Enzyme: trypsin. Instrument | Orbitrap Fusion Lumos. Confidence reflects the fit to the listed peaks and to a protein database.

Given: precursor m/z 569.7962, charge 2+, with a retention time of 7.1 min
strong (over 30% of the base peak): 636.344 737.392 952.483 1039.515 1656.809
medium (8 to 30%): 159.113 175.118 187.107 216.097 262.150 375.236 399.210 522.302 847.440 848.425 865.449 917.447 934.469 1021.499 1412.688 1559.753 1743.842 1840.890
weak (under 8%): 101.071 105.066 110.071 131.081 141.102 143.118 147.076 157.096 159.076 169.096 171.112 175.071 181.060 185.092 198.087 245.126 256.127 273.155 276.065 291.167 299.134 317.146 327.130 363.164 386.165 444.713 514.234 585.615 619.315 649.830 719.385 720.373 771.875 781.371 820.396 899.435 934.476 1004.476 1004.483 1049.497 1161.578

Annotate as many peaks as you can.
737.392 → y6+
952.483 → y8+
1039.515 → y9+
636.344 → y5+
865.449 → y7+
1021.499 → y9-H2O+
159.113 → a2+
187.107 → b2+
262.150 → y2+
522.302 → y4+
375.236 → y3+
216.097 → internal-SQ
848.425 → y7-NH3+
847.440 → y7-H2O+
175.118 → y1+
256.127 → b3-H2O+
169.096 → b2-H2O+
101.071 → imm Q
934.476 → y8-H2O+
175.071 → internal-SS
299.134 → internal-SQT-H2O
619.315 → y5-NH3+
317.146 → internal-SQT
245.126 → y2-NH3+
719.385 → y6-H2O+
147.076 → internal-SS-CO
363.164 → internal-TNF
198.087 → internal-SQ-H2O

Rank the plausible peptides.
VSSQTNFLSR
Assignment confidence: near certain, 99%
Other contenders: none in contention

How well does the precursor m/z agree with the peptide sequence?
The error is 0.0 ppm, given a calculated m/z of 569.7962.

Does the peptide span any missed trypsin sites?
No missed cleavages.